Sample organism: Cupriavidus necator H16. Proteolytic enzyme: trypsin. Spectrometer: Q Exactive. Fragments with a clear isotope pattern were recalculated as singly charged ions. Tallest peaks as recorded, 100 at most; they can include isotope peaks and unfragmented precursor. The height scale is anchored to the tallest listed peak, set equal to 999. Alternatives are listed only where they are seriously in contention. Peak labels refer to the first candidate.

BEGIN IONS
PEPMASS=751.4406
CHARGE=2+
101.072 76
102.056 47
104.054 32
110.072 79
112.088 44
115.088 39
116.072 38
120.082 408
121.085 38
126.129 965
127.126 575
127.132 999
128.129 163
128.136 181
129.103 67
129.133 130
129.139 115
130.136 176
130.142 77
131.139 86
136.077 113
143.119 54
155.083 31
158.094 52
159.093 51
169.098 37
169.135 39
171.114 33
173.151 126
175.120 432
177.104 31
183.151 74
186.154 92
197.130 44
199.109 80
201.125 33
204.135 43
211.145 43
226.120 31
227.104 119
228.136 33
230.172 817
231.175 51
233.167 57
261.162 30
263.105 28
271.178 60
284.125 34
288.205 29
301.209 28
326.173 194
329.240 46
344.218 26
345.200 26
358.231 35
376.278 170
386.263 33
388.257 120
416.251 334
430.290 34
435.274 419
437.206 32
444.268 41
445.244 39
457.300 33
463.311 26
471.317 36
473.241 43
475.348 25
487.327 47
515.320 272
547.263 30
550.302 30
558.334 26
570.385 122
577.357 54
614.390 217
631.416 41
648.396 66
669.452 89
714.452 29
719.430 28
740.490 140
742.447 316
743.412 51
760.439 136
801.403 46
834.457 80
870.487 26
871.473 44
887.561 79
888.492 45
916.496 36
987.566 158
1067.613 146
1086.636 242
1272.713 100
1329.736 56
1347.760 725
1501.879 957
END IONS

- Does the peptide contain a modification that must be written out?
  Yes, specifically a TMT 6/10/11-plex tag on the N-terminus.

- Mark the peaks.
  101.072 imm(Q), 112.088 imm(R-NH3), 120.082 imm(F), 121.085 imm(F) isotope, 126.129 tag reporter, 127.126 tag reporter, 127.132 tag reporter, 128.129 tag reporter, 128.136 tag reporter, 129.133 tag reporter, 129.139 tag reporter, 130.136 tag reporter, 130.142 tag reporter, 131.139 tag reporter, 158.094 y1-NH3, 159.093 imm(W), 175.120 y1, 230.172 cleaved tag, 231.175 cleaved tag isotope, 271.178 y2-NH3, 288.205 y2, 326.173 internal PLD, 388.257 a1, 416.251 b1, 435.274 y3, 473.241 internal PLDF, 487.327 a2, 515.320 b2, 550.302 y4, 614.390 b3, 714.452 a4, 742.447 b4, 743.412 y6-NH3, 760.439 y6, 870.487 y7-H2O, 871.473 y7-NH3, 888.492 y7, 987.566 y8, 1067.613 b7, 1086.636 y9, 1501.879 precursor

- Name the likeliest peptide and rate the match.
  [TMT6plex]-WVVQPLDFLR (99%)

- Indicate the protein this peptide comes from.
  Glycoside-hydrolase family GH114 TIM-barrel domain-containing protein (H16_B2204, Q0JZ38), residues 488 to 497; the same sequence is also encoded elsewhere (other genes: 1).

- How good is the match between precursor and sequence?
  The calculated value is m/z 751.4401, and the resulting error is +0.7 ppm.

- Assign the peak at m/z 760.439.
  m/z 760.439, ion y6, the last 6 residues (PLDFLR), charge 1+.